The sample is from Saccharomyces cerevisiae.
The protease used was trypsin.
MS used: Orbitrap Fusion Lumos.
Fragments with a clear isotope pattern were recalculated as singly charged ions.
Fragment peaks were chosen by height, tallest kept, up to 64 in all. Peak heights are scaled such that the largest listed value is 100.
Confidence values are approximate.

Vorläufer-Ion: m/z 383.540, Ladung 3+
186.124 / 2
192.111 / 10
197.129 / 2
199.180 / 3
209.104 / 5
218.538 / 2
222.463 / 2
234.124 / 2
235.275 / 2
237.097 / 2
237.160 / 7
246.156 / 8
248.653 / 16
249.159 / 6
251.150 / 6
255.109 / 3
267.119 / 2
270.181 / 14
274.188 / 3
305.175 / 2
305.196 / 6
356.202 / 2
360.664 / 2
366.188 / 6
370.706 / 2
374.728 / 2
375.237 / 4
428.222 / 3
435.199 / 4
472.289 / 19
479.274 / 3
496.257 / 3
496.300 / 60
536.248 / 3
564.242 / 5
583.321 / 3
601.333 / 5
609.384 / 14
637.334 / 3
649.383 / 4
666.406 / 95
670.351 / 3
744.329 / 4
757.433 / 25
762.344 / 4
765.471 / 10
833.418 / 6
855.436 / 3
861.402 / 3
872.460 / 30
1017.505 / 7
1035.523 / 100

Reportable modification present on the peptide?
No modification to report.

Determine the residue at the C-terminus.
R, arginine.

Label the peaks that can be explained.
249.159 -> a2, 274.188 -> y2, 370.706 -> y6-NH3++, 375.237 -> y3, 428.222 -> y7-NH3++, 435.199 -> internal YDR, 472.289 -> y4, 564.242 -> internal YDRE, 583.321 -> y5-H2O, 601.333 -> y5, 757.433 -> y6, 855.436 -> y7-NH3, 872.460 -> y7, 1017.505 -> y8-H2O, 1035.523 -> y8

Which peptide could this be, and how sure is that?
IYDREPTVR [99%]